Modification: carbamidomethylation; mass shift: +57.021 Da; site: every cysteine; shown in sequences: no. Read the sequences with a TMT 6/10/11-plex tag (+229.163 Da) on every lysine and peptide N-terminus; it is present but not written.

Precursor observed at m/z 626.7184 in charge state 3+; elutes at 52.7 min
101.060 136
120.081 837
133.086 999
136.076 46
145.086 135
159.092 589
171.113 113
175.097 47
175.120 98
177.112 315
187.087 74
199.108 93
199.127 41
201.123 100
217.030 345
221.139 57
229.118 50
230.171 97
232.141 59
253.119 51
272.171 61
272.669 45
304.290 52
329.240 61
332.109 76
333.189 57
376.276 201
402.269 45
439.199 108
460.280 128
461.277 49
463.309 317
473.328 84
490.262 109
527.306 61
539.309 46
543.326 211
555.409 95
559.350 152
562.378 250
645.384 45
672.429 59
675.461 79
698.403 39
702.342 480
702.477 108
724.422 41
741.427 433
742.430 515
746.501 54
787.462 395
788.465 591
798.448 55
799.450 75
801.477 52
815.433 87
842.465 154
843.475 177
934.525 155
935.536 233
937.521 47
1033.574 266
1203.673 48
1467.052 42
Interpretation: VLLFTDDVALVSK (99%)
Formula: C82[13C]8H150N16[15N]2O24; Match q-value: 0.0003; Protein: Vacuolar protein sorting 13 homolog C (Vps13c, A0A8I5ZMR7); Species: Rattus norvegicus; Order not shown by the fragments: T5-D7
Annotation: immonium F = 120.08, y2 = 463.31, b7 = 1033.57, y3 = 562.38, y1 = 376.28, b4 = 702.48, cleaved tag = 230.17, b3 = 555.41, y4 = 675.46, int. TDD = 332.11, b1 = 329.24, y5 = 746.50, b9 = 1203.67

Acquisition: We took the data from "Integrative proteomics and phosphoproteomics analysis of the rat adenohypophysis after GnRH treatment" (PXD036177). The sample is from Rattus norvegicus. Recorded for this sample: material: adenohypophysis; multiplexed conditions: negative control and GnRH (gonadorelin) treated. The digesting enzyme was trypsin. Fragment spectra were generated by HCD and measured on Q Exactive HF.